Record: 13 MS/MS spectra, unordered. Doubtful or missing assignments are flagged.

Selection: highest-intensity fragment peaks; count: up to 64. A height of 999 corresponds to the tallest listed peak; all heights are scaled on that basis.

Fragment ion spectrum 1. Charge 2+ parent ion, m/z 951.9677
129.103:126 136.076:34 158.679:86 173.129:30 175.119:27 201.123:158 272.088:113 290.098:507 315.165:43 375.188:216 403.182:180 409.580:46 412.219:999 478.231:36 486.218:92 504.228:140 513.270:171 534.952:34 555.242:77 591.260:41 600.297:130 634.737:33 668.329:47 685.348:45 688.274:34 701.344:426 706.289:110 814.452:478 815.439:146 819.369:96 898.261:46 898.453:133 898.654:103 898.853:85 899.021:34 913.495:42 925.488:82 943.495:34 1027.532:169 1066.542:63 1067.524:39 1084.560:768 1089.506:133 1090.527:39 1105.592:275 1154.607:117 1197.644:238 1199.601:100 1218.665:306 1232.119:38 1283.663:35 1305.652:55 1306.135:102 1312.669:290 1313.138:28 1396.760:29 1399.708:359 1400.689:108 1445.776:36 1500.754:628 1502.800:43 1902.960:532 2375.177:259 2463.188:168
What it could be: {"SSDITSDLGNVLTSTPN(-17.03)AK": "possible"}
Ion assignments:
129.103 126 y1-H2O
136.076 34 ?
158.679 86 ?
173.129 30 ?
175.119 27 ?
201.123 158 y2-NH3
272.088 113 b3-H2O
290.098 507 b3
315.165 43 y3
375.188 216 a4
403.182 180 b4
409.580 46 ?
412.219 999 y4
478.231 36 ?
486.218 92 b5-H2O
504.228 140 b5
513.270 171 y5
534.952 34 ?
555.242 77 ?
591.260 41 b6
600.297 130 y6
634.737 33 ?
668.329 47 ?
685.348 45 ?
688.274 34 b7-H2O
701.344 426 y7
706.289 110 b7
814.452 478 ?
815.439 146 ?
819.369 96 b8
898.261 46 ?
898.453 133 ?
898.654 103 ?
898.853 85 ?
899.021 34 ?
913.495 42 y9
925.488 82 ?
943.495 34 ?
1027.532 169 y10
1066.542 63 y11-H2O
1067.524 39 y11-NH3
1084.560 768 y11
1089.506 133 b11
1090.527 39 ?
1105.592 275 ?
1154.607 117 ?
1197.644 238 y12
1199.601 100 ?
1218.665 306 ?
1232.119 38 ?
1283.663 35 ?
1305.652 55 ?
1306.135 102 ?
1312.669 290 y13
1313.138 28 ?
1396.760 29 ?
1399.708 359 y14
1400.689 108 ?
1445.776 36 ?
1500.754 628 y15
1502.800 43 ?
1902.960 532 ?
2375.177 259 ?
2463.188 168 ?

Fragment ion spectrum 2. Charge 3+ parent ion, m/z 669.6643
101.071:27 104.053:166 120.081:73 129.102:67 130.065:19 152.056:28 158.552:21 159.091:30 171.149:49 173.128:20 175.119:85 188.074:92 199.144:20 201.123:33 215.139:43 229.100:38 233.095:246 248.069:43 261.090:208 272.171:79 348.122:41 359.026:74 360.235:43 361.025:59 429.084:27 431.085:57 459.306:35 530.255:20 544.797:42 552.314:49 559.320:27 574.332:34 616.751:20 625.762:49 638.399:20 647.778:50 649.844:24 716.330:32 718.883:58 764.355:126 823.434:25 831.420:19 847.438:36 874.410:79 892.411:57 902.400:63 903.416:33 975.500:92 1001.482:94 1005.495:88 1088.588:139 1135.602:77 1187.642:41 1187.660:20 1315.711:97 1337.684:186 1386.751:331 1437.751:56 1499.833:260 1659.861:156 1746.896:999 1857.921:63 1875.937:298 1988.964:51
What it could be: {"SRQTQDWVLQSFEEPR via the M+1 peak": "probable"}
Ion assignments:
101.071 27 imm Q
104.053 166 ?
120.081 73 imm F
129.102 67 ?
130.065 19 ?
152.056 28 ?
158.552 21 ?
159.091 30 imm W
171.149 49 ?
173.128 20 ?
175.119 85 y1
188.074 92 ?
199.144 20 ?
201.123 33 ?
215.139 43 ?
229.100 38 ?
233.095 246 ?
248.069 43 ?
261.090 208 ?
272.171 79 y2
348.122 41 ?
359.026 74 ?
360.235 43 ?
361.025 59 ?
429.084 27 ?
431.085 57 ?
459.306 35 ?
530.255 20 y4
544.797 42 ?
552.314 49 ?
559.320 27 ?
574.332 34 ?
616.751 20 ?
625.762 49 ?
638.399 20 ?
647.778 50 ?
649.844 24 ?
716.330 32 b6
718.883 58 ?
764.355 126 y6
823.434 25 ?
831.420 19 ?
847.438 36 ?
874.410 79 y7-H2O
892.411 57 y7
902.400 63 b7
903.416 33 ?
975.500 92 ?
1001.482 94 b8
1005.495 88 y8
1088.588 139 ?
1135.602 77 ?
1187.642 41 ?
1187.660 20 ?
1315.711 97 ?
1337.684 186 ?
1386.751 331 ?
1437.751 56 ?
1499.833 260 ?
1659.861 156 ?
1746.896 999 ?
1857.921 63 ?
1875.937 298 ?
1988.964 51 ?

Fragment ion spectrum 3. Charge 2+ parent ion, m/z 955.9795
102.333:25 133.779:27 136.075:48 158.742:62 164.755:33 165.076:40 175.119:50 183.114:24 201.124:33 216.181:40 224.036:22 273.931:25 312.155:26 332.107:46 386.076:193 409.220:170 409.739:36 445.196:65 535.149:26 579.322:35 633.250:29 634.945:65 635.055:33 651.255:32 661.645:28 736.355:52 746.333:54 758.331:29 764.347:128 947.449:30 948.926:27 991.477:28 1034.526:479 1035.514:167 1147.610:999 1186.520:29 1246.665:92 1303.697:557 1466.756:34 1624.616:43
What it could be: {"LSEDYGVLKTD(-18.01)EGIAYR": "unlikely", "LSEDYGVLKT(-18.01)DEGIAYR": "unlikely", "LSEDYGVLKTDE(-18.01)GIAYR": "unlikely"}
Ion assignments, taking the likeliest candidate:
102.333 25 ?
133.779 27 ?
136.075 48 imm Y
158.742 62 ?
164.755 33 ?
165.076 40 ?
175.119 50 y1
183.114 24 b2-H2O
201.124 33 b2
216.181 40 ?
224.036 22 ?
273.931 25 ?
312.155 26 b3-H2O
332.107 46 int. SED
386.076 193 ?
409.220 170 y3
409.739 36 ?
445.196 65 b4
535.149 26 ?
579.322 35 y5
633.250 29 ?
634.945 65 ?
635.055 33 ?
651.255 32 ?
661.645 28 ?
736.355 52 a7
746.333 54 b7-H2O
758.331 29 ?
764.347 128 b7
947.449 30 ?
948.926 27 ?
991.477 28 ?
1034.526 479 y9
1035.514 167 ?
1147.610 999 y10
1186.520 29 ?
1246.665 92 y11
1303.697 557 y12
1466.756 34 y13
1624.616 43 ?

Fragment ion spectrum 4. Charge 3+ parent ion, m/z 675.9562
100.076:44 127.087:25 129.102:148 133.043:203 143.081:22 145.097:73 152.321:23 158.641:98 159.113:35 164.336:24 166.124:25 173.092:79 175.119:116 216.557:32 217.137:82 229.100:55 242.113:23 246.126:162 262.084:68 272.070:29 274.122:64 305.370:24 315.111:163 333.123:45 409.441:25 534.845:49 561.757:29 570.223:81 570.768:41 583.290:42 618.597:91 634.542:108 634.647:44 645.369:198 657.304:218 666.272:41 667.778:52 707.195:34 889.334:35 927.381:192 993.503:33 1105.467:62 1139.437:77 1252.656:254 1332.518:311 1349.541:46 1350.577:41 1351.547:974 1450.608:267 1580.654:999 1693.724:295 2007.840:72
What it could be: {"ATC(+57.02)LNTP(+15.99)LSYEC(+57.02)HC(+57.02)QR": "unlikely"}
Ion assignments:
100.076 44 ?
127.087 25 ?
129.102 148 ?
133.043 203 imm C(cam)
143.081 22 ?
145.097 73 a2
152.321 23 ?
158.641 98 ?
159.113 35 ?
164.336 24 ?
166.124 25 ?
173.092 79 b2
175.119 116 y1
216.557 32 ?
217.137 82 ?
229.100 55 ?
242.113 23 ?
246.126 162 ?
262.084 68 ?
272.070 29 ?
274.122 64 ?
305.370 24 ?
315.111 163 b3-H2O
333.123 45 b3
409.441 25 ?
534.845 49 ?
561.757 29 ?
570.223 81 y8^2
570.768 41 ?
583.290 42 ?
618.597 91 y14^3
634.542 108 ?
634.647 44 ?
645.369 198 ?
657.304 218 ?
666.272 41 ?
667.778 52 ?
707.195 34 ?
889.334 35 y6
927.381 192 y14^2
993.503 33 ?
1105.467 62 ?
1139.437 77 y8
1252.656 254 ?
1332.518 311 ?
1349.541 46 ?
1350.577 41 ?
1351.547 974 ?
1450.608 267 ?
1580.654 999 y12
1693.724 295 y13
2007.840 72 ?

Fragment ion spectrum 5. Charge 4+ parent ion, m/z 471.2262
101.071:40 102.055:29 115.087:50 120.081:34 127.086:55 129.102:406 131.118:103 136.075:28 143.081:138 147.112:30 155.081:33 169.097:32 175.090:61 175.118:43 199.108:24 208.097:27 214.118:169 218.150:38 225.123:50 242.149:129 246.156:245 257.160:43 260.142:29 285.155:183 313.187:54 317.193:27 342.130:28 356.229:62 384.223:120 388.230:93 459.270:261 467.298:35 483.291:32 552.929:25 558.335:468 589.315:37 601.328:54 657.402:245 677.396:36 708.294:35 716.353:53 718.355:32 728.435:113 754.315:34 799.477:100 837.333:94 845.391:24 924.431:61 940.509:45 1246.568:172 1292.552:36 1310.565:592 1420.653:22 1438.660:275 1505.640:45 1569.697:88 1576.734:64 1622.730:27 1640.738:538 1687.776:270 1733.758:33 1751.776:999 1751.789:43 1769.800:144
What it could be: {"IQAMKPM(+15.99)TKEEW(+31.99)DAR": "likely", "IQAMKP(+15.99)MTKEEW(+31.99)DAR": "unlikely"}
Ion assignments, taking the likeliest candidate:
101.071 40 imm Q
102.055 29 imm E
115.087 50 ?
120.081 34 ?
127.086 55 ?
129.102 406 ?
131.118 103 ?
136.075 28 ?
143.081 138 ?
147.112 30 ?
155.081 33 ?
169.097 32 ?
175.090 61 ?
175.118 43 y1
199.108 24 ?
208.097 27 ?
214.118 169 ?
218.150 38 ?
225.123 50 b2-NH3
242.149 129 b2
246.156 245 y2
257.160 43 ?
260.142 29 int. MK
285.155 183 ?
313.187 54 b3
317.193 27 ?
342.130 28 ?
356.229 62 ?
384.223 120 ?
388.230 93 ?
459.270 261 ?
467.298 35 ?
483.291 32 ?
552.929 25 ?
558.335 468 ?
589.315 37 ?
601.328 54 ?
657.402 245 ?
677.396 36 ?
708.294 35 y5
716.353 53 ?
718.355 32 ?
728.435 113 ?
754.315 34 ?
799.477 100 ?
837.333 94 y6
845.391 24 ?
924.431 61 ?
940.509 45 ?
1246.568 172 y10-CH4SO
1292.552 36 y10-H2O
1310.565 592 y10
1420.653 22 y11-H2O
1438.660 275 y11
1505.640 45 ?
1569.697 88 y12
1576.734 64 y13-CH4SO
1622.730 27 y13-H2O
1640.738 538 y13
1687.776 270 ?
1733.758 33 ?
1751.776 999 y14-NH3
1751.789 43 ?
1769.800 144 ?

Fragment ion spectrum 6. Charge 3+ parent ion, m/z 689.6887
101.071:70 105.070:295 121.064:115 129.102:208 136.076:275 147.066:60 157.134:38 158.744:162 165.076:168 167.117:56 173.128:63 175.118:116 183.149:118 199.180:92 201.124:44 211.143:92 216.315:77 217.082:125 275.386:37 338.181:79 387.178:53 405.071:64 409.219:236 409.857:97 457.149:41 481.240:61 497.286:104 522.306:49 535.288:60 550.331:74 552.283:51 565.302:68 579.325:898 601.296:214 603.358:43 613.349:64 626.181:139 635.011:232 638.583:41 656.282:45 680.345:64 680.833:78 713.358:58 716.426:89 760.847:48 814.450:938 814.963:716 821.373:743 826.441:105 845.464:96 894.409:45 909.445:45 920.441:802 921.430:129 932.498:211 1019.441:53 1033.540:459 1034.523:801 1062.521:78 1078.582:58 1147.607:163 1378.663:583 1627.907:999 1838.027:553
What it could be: {"RLSEDYGVLKTD(-18.01)EGIAYR": "possible", "RLSEDYGVLKT(-18.01)DEGIAYR": "unlikely"}
Ion assignments, taking the likeliest candidate:
101.071 70 ?
105.070 295 ?
121.064 115 ?
129.102 208 ?
136.076 275 imm Y
147.066 60 ?
157.134 38 ?
158.744 162 ?
165.076 168 ?
167.117 56 ?
173.128 63 ?
175.118 116 y1
183.149 118 ?
199.180 92 ?
201.124 44 ?
211.143 92 ?
216.315 77 ?
217.082 125 ?
275.386 37 ?
338.181 79 y2
387.178 53 ?
405.071 64 ?
409.219 236 y3
409.857 97 ?
457.149 41 ?
481.240 61 ?
497.286 104 ?
522.306 49 y4
535.288 60 ?
550.331 74 ?
552.283 51 ?
565.302 68 y10-H2O^2
579.325 898 y5
601.296 214 b5
603.358 43 ?
613.349 64 ?
626.181 139 ?
635.011 232 ?
638.583 41 ?
656.282 45 ?
680.345 64 b12^2
680.833 78 ?
713.358 58 ?
716.426 89 ?
760.847 48 ?
814.450 938 ?
814.963 716 ?
821.373 743 b7
826.441 105 ?
845.464 96 ?
894.409 45 ?
909.445 45 ?
920.441 802 b8
921.430 129 ?
932.498 211 ?
1019.441 53 ?
1033.540 459 b9
1034.523 801 y9
1062.521 78 ?
1078.582 58 ?
1147.607 163 y10
1378.663 583 ?
1627.907 999 ?
1838.027 553 ?

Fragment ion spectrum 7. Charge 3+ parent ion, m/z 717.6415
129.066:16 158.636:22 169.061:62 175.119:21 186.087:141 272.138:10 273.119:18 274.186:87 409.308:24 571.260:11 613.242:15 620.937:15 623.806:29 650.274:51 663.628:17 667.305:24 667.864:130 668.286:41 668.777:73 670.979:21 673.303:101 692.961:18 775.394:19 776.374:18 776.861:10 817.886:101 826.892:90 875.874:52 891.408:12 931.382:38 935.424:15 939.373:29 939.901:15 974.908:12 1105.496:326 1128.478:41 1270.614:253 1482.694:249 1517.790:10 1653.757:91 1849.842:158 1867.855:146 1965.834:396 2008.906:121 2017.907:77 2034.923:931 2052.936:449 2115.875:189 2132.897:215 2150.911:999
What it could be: {"GQSQTS(+79.97)PDHRSDTSSPEVR": "probable"}
Ion assignments:
129.066 16 ?
158.636 22 ?
169.061 62 b2-NH3
175.119 21 y1
186.087 141 b2
272.138 10 ?
273.119 18 b3
274.186 87 y2
409.308 24 ?
571.260 11 ?
613.242 15 ?
620.937 15 ?
623.806 29 ?
650.274 51 ?
663.628 17 ?
667.305 24 ?
667.864 130 ?
668.286 41 ?
668.777 73 ?
670.979 21 ?
673.303 101 ?
692.961 18 ?
775.394 19 y7
776.374 18 ?
776.861 10 ?
817.886 101 ?
826.892 90 y15-H3PO4^2
875.874 52 y15^2
891.408 12 ?
931.382 38 y16-NH3^2
935.424 15 ?
939.373 29 b17^2
939.901 15 y16^2
974.908 12 y17-NH3^2
1105.496 326 ?
1128.478 41 ?
1270.614 253 y11
1482.694 249 y13
1517.790 10 ?
1653.757 91 ?
1849.842 158 ?
1867.855 146 y17-H3PO4
1965.834 396 y17
2008.906 121 ?
2017.907 77 ?
2034.923 931 ?
2052.936 449 ?
2115.875 189 ?
2132.897 215 ?
2150.911 999 prec

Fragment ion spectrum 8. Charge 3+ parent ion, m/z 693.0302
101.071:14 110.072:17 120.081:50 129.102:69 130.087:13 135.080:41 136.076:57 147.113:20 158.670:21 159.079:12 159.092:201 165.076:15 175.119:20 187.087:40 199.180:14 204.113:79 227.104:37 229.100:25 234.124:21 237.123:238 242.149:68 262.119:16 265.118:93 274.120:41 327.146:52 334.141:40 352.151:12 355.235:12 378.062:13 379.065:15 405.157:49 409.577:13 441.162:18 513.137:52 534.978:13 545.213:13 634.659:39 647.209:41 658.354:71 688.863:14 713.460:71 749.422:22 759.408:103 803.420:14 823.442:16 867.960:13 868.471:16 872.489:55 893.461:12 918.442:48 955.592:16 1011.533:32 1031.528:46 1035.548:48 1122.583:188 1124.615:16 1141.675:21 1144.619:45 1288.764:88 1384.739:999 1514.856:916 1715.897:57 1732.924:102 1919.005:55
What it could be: {"ASWW(+31.99)PEFSVNKPVIGSLK": "possible"}
Ion assignments:
101.071 14 ?
110.072 17 ?
120.081 50 imm F
129.102 69 y1-H2O
130.087 13 y1-NH3
135.080 41 ?
136.076 57 ?
147.113 20 y1
158.670 21 ?
159.079 12 b2
159.092 201 imm W
165.076 15 ?
175.119 20 ?
187.087 40 ?
199.180 14 ?
204.113 79 ?
227.104 37 ?
229.100 25 ?
234.124 21 ?
237.123 238 ?
242.149 68 ?
262.119 16 ?
265.118 93 ?
274.120 41 ?
327.146 52 b3-H2O
334.141 40 ?
352.151 12 ?
355.235 12 ?
378.062 13 ?
379.065 15 ?
405.157 49 ?
409.577 13 ?
441.162 18 ?
513.137 52 ?
534.978 13 ?
545.213 13 b4-H2O
634.659 39 ?
647.209 41 ?
658.354 71 ?
688.863 14 ?
713.460 71 y7
749.422 22 y14-NH3^2
759.408 103 ?
803.420 14 ?
823.442 16 ?
867.960 13 ?
868.471 16 ?
872.489 55 ?
893.461 12 ?
918.442 48 ?
955.592 16 y9
1011.533 32 ?
1031.528 46 ?
1035.548 48 ?
1122.583 188 ?
1124.615 16 ?
1141.675 21 ?
1144.619 45 ?
1288.764 88 y12
1384.739 999 ?
1514.856 916 y14
1715.897 57 y15-NH3
1732.924 102 y15
1919.005 55 y16

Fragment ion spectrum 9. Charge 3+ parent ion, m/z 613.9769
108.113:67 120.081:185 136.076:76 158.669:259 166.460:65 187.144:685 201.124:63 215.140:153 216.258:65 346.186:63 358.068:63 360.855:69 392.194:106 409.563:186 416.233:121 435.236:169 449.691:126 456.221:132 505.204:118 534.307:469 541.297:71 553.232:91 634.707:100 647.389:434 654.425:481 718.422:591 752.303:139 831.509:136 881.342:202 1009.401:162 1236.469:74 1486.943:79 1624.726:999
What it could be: {"GSRGS(+79.97)LNEQIALVLM(+15.99)R": "possible", "GS(+79.97)RGSLNEQIALVLM(+15.99)R": "unlikely"}
Ion assignments, taking the likeliest candidate:
108.113 67 ?
120.081 185 ?
136.076 76 ?
158.669 259 ?
166.460 65 ?
187.144 685 ?
201.124 63 ?
215.140 153 ?
216.258 65 ?
346.186 63 ?
358.068 63 ?
360.855 69 ?
392.194 106 ?
409.563 186 ?
416.233 121 ?
435.236 169 y3
449.691 126 ?
456.221 132 b9-H3PO4^2
505.204 118 b9^2
534.307 469 y4
541.297 71 ?
553.232 91 b10-NH3^2
634.707 100 ?
647.389 434 y5
654.425 481 y6-CH4SO
718.422 591 y6
752.303 139 b7
831.509 136 y7
881.342 202 b8
1009.401 162 b9
1236.469 74 ?
1486.943 79 ?
1624.726 999 ?

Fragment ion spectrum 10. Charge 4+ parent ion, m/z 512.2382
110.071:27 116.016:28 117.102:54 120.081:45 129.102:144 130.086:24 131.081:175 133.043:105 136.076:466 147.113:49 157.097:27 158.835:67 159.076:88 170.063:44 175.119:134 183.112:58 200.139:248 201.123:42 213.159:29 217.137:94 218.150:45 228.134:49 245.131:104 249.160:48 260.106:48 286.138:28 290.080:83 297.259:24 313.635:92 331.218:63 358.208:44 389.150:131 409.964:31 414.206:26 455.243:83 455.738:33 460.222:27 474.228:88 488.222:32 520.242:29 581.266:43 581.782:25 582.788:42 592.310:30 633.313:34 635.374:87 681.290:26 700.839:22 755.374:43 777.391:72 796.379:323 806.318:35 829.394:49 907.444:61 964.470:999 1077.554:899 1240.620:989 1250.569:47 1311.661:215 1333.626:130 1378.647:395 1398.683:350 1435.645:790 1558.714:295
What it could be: {"VC(+57.02)EVC(+57.02)SAYLGLHDND(-18.01)RR": "possible", "VC(+57.02)EVC(+57.02)SAYLGLHD(-18.01)NDRR": "possible"}
Ion assignments, taking the likeliest candidate:
110.071 27 imm H
116.016 28 ?
117.102 54 ?
120.081 45 ?
129.102 144 ?
130.086 24 ?
131.081 175 int. SA-CO
133.043 105 imm C(cam)
136.076 466 imm Y
147.113 49 ?
157.097 27 ?
158.835 67 ?
159.076 88 int. SA
170.063 44 ?
175.119 134 y1
183.112 58 ?
200.139 248 ?
201.123 42 ?
213.159 29 ?
217.137 94 ?
218.150 45 ?
228.134 49 ?
245.131 104 ?
249.160 48 ?
260.106 48 b2
286.138 28 ?
290.080 83 int. C(+57.02)E
297.259 24 ?
313.635 92 ?
331.218 63 y2
358.208 44 ?
389.150 131 b3
409.964 31 ?
414.206 26 y10^3
455.243 83 ?
455.738 33 ?
460.222 27 a4
474.228 88 y8-NH3^2
488.222 32 b4
520.242 29 y13^3
581.266 43 ?
581.782 25 ?
582.788 42 ?
592.310 30 ?
633.313 34 ?
635.374 87 ?
681.290 26 ?
700.839 22 ?
755.374 43 ?
777.391 72 ?
796.379 323 ?
806.318 35 b7
829.394 49 y14^2
907.444 61 y7
964.470 999 y8
1077.554 899 y9
1240.620 989 y10
1250.569 47 ?
1311.661 215 y11
1333.626 130 ?
1378.647 395 ?
1398.683 350 y12
1435.645 790 ?
1558.714 295 y13

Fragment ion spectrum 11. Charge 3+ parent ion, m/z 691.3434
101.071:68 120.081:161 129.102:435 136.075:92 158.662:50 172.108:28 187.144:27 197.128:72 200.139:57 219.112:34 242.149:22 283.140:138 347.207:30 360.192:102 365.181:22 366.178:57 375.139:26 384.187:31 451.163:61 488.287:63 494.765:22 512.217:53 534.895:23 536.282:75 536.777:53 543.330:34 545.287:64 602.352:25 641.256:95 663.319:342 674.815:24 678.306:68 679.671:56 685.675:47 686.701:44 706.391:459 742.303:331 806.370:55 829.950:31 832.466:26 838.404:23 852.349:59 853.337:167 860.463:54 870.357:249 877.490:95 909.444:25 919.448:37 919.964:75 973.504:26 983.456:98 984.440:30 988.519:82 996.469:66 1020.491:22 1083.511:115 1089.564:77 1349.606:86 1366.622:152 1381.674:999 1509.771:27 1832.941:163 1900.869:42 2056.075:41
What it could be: {"FAKPVYPGQTLQTEM(+15.99)W(+31.99)K": "probable"}
Ion assignments:
101.071 68 imm Q
120.081 161 imm F
129.102 435 y1-H2O
136.075 92 imm Y
158.662 50 ?
172.108 28 ?
187.144 27 ?
197.128 72 int. PV
200.139 57 int. AK
219.112 34 b2
242.149 22 int. LQ
283.140 138 int. PGQ
347.207 30 b3
360.192 102 int. PVY
365.181 22 y2
366.178 57 ?
375.139 26 ?
384.187 31 int. PGQT
451.163 61 ?
488.287 63 int. KPVY
494.765 22 b9^2
512.217 53 y3
534.895 23 ?
536.282 75 b10-H2O^2
536.777 53 b10-NH3^2
543.330 34 b5
545.287 64 b10^2
602.352 25 ?
641.256 95 y4
663.319 342 ?
674.815 24 y11-H2O^2
678.306 68 y5-CH4SO
679.671 56 ?
685.675 47 prec-NH3^3
686.701 44 ?
706.391 459 b6
742.303 331 y5
806.370 55 y13-NH3^2
829.950 31 ?
832.466 26 a8
838.404 23 ?
852.349 59 y6-H2O
853.337 167 y6-NH3
860.463 54 b8
870.357 249 y6
877.490 95 ?
909.444 25 ?
919.448 37 y7-CH4SO
919.964 75 ?
973.504 26 ?
983.456 98 y7
984.440 30 ?
988.519 82 b9
996.469 66 ?
1020.491 22 y8-CH4SO
1083.511 115 ?
1089.564 77 b10
1349.606 86 y11-NH3
1366.622 152 y11
1381.674 999 ?
1509.771 27 ?
1832.941 163 ?
1900.869 42 ?
2056.075 41 ?

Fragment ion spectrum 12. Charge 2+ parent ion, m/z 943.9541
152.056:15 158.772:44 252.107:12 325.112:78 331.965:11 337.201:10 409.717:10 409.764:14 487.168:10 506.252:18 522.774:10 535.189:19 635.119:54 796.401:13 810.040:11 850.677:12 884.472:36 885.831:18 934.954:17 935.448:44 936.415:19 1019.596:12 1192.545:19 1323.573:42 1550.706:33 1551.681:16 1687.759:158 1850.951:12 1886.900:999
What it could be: {"AKHNLMTVEQNN(+0.98)GSSQK": "likely", "AKHNLMTVEQN(+0.98)NGSSQK": "unlikely", "AKHNLMTVEQ(+0.98)NNGSSQK": "unlikely"}
Ion assignments, taking the likeliest candidate:
152.056 15 ?
158.772 44 ?
252.107 12 ?
325.112 78 ?
331.965 11 ?
337.201 10 b3
409.717 10 ?
409.764 14 ?
487.168 10 ?
506.252 18 y5
522.774 10 ?
535.189 19 ?
635.119 54 ?
796.401 13 b7
810.040 11 ?
850.677 12 ?
884.472 36 ?
885.831 18 ?
934.954 17 prec-H2O^2
935.448 44 prec-NH3^2
936.415 19 ?
1019.596 12 ?
1192.545 19 y11
1323.573 42 y12
1550.706 33 y14
1551.681 16 ?
1687.759 158 y15
1850.951 12 ?
1886.900 999 prec

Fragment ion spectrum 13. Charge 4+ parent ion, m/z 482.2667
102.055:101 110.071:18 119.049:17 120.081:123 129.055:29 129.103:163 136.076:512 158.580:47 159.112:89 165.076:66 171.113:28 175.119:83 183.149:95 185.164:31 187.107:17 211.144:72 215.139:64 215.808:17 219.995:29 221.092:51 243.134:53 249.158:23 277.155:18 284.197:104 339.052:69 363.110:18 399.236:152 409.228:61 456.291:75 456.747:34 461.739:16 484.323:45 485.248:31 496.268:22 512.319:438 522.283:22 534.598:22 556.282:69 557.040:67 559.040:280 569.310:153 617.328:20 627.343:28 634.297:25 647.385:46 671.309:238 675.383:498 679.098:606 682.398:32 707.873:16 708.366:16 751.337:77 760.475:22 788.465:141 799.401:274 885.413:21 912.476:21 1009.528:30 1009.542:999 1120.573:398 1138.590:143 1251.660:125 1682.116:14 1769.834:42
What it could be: {"RLEIYLEPLKDAGD(-18.01)GVR": "likely"}
Ion assignments:
102.055 101 imm E
110.071 18 ?
119.049 17 ?
120.081 123 ?
129.055 29 ?
129.103 163 ?
136.076 512 imm Y
158.580 47 ?
159.112 89 ?
165.076 66 ?
171.113 28 ?
175.119 83 y1
183.149 95 int. PL-CO
185.164 31 ?
187.107 17 ?
211.144 72 int. PL
215.139 64 int. LE-CO
215.808 17 ?
219.995 29 ?
221.092 51 ?
243.134 53 int. LE
249.158 23 int. IY-CO
277.155 18 int. IY
284.197 104 ?
339.052 69 ?
363.110 18 ?
399.236 152 b3
409.228 61 ?
456.291 75 ?
456.747 34 y9^2
461.739 16 ?
484.323 45 a4
485.248 31 y5
496.268 22 y10-H2O^2
512.319 438 b4
522.283 22 ?
534.598 22 ?
556.282 69 y6
557.040 67 ?
559.040 280 ?
569.310 153 ?
617.328 20 y12-H2O^2
627.343 28 ?
634.297 25 ?
647.385 46 a5
671.309 238 y7
675.383 498 b5
679.098 606 ?
682.398 32 ?
707.873 16 y13^2
708.366 16 ?
751.337 77 ?
760.475 22 a6
788.465 141 b6
799.401 274 y8
885.413 21 ?
912.476 21 y9
1009.528 30 ?
1009.542 999 y10
1120.573 398 y11-H2O
1138.590 143 y11
1251.660 125 y12
1682.116 14 ?
1769.834 42 ?

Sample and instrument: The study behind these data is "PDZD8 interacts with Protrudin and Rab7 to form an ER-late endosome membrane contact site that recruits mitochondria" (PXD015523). The sample under study is from Homo sapiens. The study identifies interaction partners of the ER protein PDZD8 and of Protrudin (ZFYVE27) to characterise an ER–late endosome membrane contact site. Endogenous proteins were immunoprecipitated from crosslinked HCT116 cells with anti-PDZD8 or anti-Protrudin antibodies, or without antibody as control, in three biological replicates each, and analysed by label-free mass spectrometry. Peptides were generated by digestion with trypsin. The mass spectrometer used for acquisition was Q Exactive Plus. The peak lists were processed by MaxQuant, which moves fragments of known charge to their 1+ m/z.